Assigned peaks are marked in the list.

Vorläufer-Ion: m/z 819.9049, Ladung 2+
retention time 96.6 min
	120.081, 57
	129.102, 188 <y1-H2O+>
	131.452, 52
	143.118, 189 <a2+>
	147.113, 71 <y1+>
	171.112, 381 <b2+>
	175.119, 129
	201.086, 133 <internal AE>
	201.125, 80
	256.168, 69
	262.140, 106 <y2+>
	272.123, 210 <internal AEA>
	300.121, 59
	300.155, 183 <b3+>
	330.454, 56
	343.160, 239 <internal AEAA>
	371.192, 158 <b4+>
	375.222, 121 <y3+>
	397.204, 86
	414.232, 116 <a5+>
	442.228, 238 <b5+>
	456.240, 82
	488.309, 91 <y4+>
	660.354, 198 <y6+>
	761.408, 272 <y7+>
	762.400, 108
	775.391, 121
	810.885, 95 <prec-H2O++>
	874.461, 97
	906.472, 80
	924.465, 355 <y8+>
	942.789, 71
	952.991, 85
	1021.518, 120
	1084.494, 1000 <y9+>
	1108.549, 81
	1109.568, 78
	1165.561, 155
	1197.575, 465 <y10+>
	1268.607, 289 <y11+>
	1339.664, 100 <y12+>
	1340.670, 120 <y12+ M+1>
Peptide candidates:
* VAEAAIC(cam)YTGDILDK [very high]
Mods: carbamidomethylation on C7
Elemental formula: C71H115N17O25S
Mass error: -1.1 ppm
Explained intensity: 76%
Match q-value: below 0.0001
Source protein: Pyruvate carboxylase (BATR1942_05205, A0ABM5LVT0)
Species: Bacillus atrophaeus

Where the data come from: Organism of origin: Bacillus atrophaeus ATCC 9372. Protease: trypsin. Note that the instrument was Q Exactive HF.